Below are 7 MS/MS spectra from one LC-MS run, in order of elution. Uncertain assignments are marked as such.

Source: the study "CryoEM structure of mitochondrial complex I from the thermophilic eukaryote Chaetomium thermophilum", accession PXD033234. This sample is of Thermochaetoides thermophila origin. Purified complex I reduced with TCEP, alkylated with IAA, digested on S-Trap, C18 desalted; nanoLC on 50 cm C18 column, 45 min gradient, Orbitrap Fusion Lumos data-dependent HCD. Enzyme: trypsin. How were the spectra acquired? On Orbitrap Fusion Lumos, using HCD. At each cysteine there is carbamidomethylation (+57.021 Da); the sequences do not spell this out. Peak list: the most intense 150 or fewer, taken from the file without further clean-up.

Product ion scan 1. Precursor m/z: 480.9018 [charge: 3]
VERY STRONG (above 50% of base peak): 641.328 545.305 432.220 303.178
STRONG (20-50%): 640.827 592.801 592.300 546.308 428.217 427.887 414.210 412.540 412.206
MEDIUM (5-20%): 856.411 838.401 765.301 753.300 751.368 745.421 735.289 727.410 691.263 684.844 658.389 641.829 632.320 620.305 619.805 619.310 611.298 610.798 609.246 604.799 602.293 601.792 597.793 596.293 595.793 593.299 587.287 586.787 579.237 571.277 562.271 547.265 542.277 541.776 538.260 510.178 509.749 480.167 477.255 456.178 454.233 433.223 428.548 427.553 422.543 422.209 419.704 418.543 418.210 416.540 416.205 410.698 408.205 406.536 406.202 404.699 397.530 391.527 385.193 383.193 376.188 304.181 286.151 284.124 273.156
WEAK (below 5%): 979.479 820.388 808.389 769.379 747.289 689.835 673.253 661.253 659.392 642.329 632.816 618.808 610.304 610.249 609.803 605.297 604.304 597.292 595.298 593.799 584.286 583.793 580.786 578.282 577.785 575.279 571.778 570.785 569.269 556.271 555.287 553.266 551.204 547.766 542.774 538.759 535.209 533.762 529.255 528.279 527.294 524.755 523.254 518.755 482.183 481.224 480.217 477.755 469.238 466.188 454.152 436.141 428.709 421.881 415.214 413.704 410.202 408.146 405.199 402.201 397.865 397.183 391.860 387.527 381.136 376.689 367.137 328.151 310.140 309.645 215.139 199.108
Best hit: ASPTEVSSILEQR with an aluminium ion in place of three protons (+23.958 Da) (unlocalised) (0.90)
Measured neutral mass: 1439.684 Da
Labelled peaks:
| m/z | ion |
|---|---|
| 273.156 | y4++ |
| 286.151 | y2-NH3 |
| 303.178 | y2 |
| 304.181 | y2 iso1 |
| 414.210 | y3-H2O |
| 415.214 | y3-H2O iso1 |
| 432.220 | y3 |
| 433.223 | y3 iso1 |
| 482.183 | a5 |
| 510.178 | b5 |
| 527.294 | y4-H2O |
| 528.279 | y4-NH3 |
| 533.762 | y9-H2O++ |
| 545.305 | y4 |
| 546.308 | y4 iso1 |
| 584.286 | y10-H2O++ |
| 609.246 | b6 |
| 610.249 | b6 iso1 |
| 658.389 | y5 |
| 659.392 | y5 iso1 |
| 727.410 | y6-H2O |
| 745.421 | y6 |
| 765.301 | b8-H2O |

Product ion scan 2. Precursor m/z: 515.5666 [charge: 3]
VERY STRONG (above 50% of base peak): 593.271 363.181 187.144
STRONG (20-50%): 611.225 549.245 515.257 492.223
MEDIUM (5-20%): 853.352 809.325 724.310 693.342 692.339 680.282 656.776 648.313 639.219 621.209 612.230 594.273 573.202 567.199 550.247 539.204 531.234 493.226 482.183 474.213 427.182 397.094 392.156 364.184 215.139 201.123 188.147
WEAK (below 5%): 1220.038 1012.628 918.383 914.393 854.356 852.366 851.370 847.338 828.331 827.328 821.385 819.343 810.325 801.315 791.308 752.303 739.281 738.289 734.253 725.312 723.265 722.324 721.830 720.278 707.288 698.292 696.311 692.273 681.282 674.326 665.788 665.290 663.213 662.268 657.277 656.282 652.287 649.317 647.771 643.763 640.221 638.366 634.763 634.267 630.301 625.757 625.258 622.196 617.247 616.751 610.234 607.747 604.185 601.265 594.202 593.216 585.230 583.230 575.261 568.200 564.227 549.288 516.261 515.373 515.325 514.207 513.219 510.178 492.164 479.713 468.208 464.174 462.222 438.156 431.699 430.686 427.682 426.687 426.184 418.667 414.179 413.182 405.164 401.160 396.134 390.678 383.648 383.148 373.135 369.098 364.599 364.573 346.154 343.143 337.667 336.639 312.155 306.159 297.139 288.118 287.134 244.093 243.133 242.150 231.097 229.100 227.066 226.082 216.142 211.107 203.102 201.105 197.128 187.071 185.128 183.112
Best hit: TLQDELEVTEGMR + an aluminium ion in place of three protons (+23.958 Da) (site open) (0.90)
Measured neutral mass: 1543.678 Da
Labelled peaks:
| m/z | ion |
|---|---|
| 183.112 | internal-VT-H2O |
| 187.071 | internal-EG |
| 187.144 | a2 |
| 188.147 | a2 iso1 |
| 197.128 | b2-H2O |
| 201.123 | internal-VT |
| 203.102 | internal-TE-CO |
| 215.139 | b2 |
| 216.142 | b2 iso1 |
| 231.097 | internal-TE |
| 242.150 | internal-LQ |
| 243.133 | internal-EL |
| 288.118 | internal-TEG |
| 297.139 | y5++ |
| 306.159 | y2 |
| 337.667 | y6-H2O++ |
| 346.154 | y3-NH3 |
| 363.181 | y3 |
| 364.184 | y3 iso1 |
| 397.094 | internal-QD(+23.96)E |
| 464.174 | b4-H2O |
| 474.213 | y4-H2O |
| 482.183 | b4 |
| 492.223 | y4 |
| 493.226 | y4 iso1 |
| 510.178 | internal-LQD(+23.96)E |
| 575.261 | y5-H2O |
| 583.230 | a5 |
| 593.216 | b5-H2O |
| 593.271 | y5 |
| 594.202 | b5-NH3 |
| 594.273 | y5 iso1 |
| 611.225 | b5 |
| 612.230 | b5 iso1 |
| 656.776 | y11-H2O++ |
| 657.277 | y11-H2O++ iso1 |
| 674.326 | y6-H2O |
| 692.339 | y6 |
| 693.342 | y6 iso1 |
| 696.311 | a6 |
| 707.288 | b6-NH3 |
| 722.324 | y12++ |
| 724.310 | b6 |
| 725.312 | b6 iso1 |
| 821.385 | y7 |
| 853.352 | b7 |
| 854.356 | b7 iso1 |

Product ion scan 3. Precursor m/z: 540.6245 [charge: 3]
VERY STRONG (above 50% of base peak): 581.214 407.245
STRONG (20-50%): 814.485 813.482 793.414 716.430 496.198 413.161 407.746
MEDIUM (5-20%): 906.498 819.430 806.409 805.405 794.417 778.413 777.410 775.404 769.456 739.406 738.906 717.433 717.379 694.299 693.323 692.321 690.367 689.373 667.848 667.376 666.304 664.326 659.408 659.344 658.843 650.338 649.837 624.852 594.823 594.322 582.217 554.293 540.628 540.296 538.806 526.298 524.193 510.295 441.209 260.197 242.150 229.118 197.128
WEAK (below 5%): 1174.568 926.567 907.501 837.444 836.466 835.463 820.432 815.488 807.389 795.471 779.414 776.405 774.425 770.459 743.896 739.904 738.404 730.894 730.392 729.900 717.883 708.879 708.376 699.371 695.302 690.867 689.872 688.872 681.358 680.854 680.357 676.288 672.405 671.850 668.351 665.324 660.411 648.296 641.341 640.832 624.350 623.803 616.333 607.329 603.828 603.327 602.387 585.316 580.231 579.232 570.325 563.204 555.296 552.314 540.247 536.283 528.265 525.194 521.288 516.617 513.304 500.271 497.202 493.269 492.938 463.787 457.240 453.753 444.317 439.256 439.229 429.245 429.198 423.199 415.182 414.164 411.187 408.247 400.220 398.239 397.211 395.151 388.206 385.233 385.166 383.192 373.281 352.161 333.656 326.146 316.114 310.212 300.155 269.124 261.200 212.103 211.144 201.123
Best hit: AAVEEGILPGGGTALIK with an aluminium ion in place of three protons (+23.958 Da); the site is not settled (0.90)
Measured neutral mass: 1618.852 Da
Labelled peaks:
| m/z | ion |
|---|---|
| 211.144 | internal-LP |
| 212.103 | internal-PGG |
| 242.150 | b3 |
| 260.197 | y2 |
| 261.200 | y2 iso1 |
| 269.124 | internal-PGGG |
| 300.155 | internal-EGI |
| 373.281 | y3 |
| 395.151 | b4 |
| 398.239 | y9-H2O++ |
| 407.245 | y9++ |
| 407.746 | y9++ iso1 |
| 408.247 | y9++ iso2 |
| 441.209 | internal-PGGGTA |
| 444.317 | y4 |
| 463.787 | y10++ |
| 493.269 | y15+++ |
| 496.198 | a5 |
| 497.202 | a5 iso1 |
| 524.193 | b5 |
| 525.194 | b5 iso1 |
| 540.628 | p+++ |
| 563.204 | b6-H2O |
| 581.214 | b6 |
| 582.217 | b6 iso1 |
| 602.387 | y6 |
| 659.408 | y7 |
| 660.411 | y7 iso1 |
| 666.304 | a7 |
| 676.288 | b7-H2O |
| 694.299 | b7 |
| 695.302 | b7 iso1 |
| 716.430 | y8 |
| 717.433 | y8 iso1 |
| 730.392 | y15-H2O++ |
| 730.894 | y15-H2O++ iso1 |
| 795.471 | y9-H2O |
| 807.389 | b8 |
| 813.482 | y9 |
| 814.485 | y9 iso1 |
| 815.488 | y9 iso2 |
| 926.567 | y10 |

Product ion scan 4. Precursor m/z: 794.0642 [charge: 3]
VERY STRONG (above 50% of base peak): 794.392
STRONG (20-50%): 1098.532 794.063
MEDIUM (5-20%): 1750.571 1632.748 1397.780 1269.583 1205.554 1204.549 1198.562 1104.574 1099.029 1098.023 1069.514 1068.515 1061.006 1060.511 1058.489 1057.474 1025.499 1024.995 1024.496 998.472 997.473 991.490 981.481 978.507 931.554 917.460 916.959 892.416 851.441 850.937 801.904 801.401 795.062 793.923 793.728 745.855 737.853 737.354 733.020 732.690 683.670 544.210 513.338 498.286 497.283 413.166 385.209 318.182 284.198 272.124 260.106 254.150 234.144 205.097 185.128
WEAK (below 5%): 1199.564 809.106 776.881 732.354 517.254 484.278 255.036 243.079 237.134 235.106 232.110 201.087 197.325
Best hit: AIFSEMVKNVAAGCNPMDLRR isolated at M+1 (0.90)
Formula: C100H167N31O30S3
Bonds covered: 5 of 20
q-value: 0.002
Measured neutral mass: 2379.171 Da (M+1 peak)
Labelled peaks:
| m/z | ion |
|---|---|
| 185.128 | b2 |
| 385.209 | y6-H2O++ |
| 732.354 | y19+++ |
| 732.690 | y19+++ iso1 |
| 733.020 | y19+++ iso2 |
| 737.354 | y13++ |
| 737.853 | y13++ iso1 |
| 793.728 | p+++ |
| 794.063 | p+++ iso1 |
| 794.392 | p+++ iso2 |
| 801.401 | y14++ |
| 801.904 | y14++ iso1 |
| 850.937 | y15++ |
| 851.441 | y15++ iso1 |
| 1024.496 | y18++ |
| 1024.995 | y18++ iso1 |
| 1025.499 | y18++ iso2 |
| 1098.023 | y19++ |
| 1098.532 | y19++ iso1 |
| 1099.029 | y19++ iso2 |

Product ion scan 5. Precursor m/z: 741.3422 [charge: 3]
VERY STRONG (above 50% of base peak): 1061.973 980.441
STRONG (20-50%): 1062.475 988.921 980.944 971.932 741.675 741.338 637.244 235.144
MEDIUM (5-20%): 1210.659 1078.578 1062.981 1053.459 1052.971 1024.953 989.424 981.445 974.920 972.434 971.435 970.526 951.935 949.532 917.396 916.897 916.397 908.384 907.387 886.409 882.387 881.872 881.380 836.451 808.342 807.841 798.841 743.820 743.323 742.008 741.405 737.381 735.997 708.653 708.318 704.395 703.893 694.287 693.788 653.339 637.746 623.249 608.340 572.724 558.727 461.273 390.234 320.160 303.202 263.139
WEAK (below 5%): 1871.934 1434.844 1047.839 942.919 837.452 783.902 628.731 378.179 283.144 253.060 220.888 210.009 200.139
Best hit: VYGMNNVQAEELVEFASGVK + a calcium ion in place of two protons (+37.947 Da) (site open) (0.90)
Measured neutral mass: 2221.005 Da
Labelled peaks:
| m/z | ion |
|---|---|
| 235.144 | a2 |
| 263.139 | b2 |
| 303.202 | y3 |
| 320.160 | b3 |
| 390.234 | y4 |
| 461.273 | y5 |
| 608.340 | y6 |
| 708.318 | y19+++ |
| 708.653 | y19+++ iso1 |
| 737.381 | y7 |
| 741.338 | p+++ |
| 741.675 | p+++ iso1 |
| 742.008 | p+++ iso2 |
| 836.451 | y8 |
| 837.452 | y8 iso1 |
| 886.409 | y16++ |
| 942.919 | y17-H2O++ |
| 949.532 | y9 |
| 951.935 | y17++ |
| 971.435 | y18-H2O++ |
| 971.932 | y18-H2O++ iso1 |
| 972.434 | y18-H2O++ iso2 |
| 980.441 | y18++ |
| 980.944 | y18++ iso1 |
| 981.445 | y18++ iso2 |
| 1052.971 | y19-H2O++ |
| 1053.459 | y19-NH3++ |
| 1061.973 | y19++ |
| 1062.475 | y19++ iso1 |
| 1062.981 | y19++ iso2 |
| 1078.578 | y10 |

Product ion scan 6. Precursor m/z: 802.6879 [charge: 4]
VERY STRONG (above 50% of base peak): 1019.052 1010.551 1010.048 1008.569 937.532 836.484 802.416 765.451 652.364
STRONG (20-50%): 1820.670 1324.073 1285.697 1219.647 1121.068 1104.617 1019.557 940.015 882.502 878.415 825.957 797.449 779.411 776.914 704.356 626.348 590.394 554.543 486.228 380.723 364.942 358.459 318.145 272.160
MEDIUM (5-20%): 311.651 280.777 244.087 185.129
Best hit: AAPASADKVKPPVTLFGLDGTYATALYTAAVK (0.90)
Formula: C148H235N35O44
Bonds covered: 10 of 31
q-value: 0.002
Measured neutral mass: 3206.722 Da
Labelled peaks:
| m/z | ion |
|---|---|
| 185.129 | internal-AL |
| 652.364 | y6 |
| 765.451 | y7 |
| 779.411 | y15++ |
| 797.449 | b16++ |
| 825.957 | b17++ |
| 836.484 | y8 |
| 882.502 | b18++ |
| 937.532 | y9 |
| 940.015 | b19++ |
| 1008.569 | y10 |
| 1010.048 | b21-H2O++ |
| 1010.551 | b21-H2O++ iso1 |
| 1019.052 | b21++ |
| 1019.557 | b21++ iso1 |

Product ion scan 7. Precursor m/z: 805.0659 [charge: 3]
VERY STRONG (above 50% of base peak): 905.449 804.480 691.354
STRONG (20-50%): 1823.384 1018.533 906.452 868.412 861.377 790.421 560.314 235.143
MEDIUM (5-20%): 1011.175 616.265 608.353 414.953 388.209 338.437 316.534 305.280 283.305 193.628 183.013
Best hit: VYPEEM(+15.99)ISTGISAIDVMNSIAR isolated at M+1 (0.60)
Measured neutral mass: 2412.176 Da (M+1 peak)
Labelled peaks:
| m/z | ion |
|---|---|
| 235.143 | a2 |
| 560.314 | y5 |
| 616.265 | internal-PEEM(+15.99)I |
| 691.354 | y6 |
| 790.421 | y7 |
| 905.449 | y8 |
| 906.452 | y8 iso1 |
| 1018.533 | y9 |